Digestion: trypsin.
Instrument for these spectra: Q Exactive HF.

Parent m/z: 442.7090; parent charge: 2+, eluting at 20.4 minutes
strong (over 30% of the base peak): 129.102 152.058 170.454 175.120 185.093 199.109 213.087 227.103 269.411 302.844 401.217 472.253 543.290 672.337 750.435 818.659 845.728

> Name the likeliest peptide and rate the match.
* DPEAAPER (99%)

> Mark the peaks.
175.12 = y1, 185.09 = a2, 199.11 = internal PE-28, 213.09 = b2, 227.10 = internal PE, 401.22 = y3, 472.25 = y4, 543.29 = y5, 672.34 = y6

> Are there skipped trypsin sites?
Zero missed sites.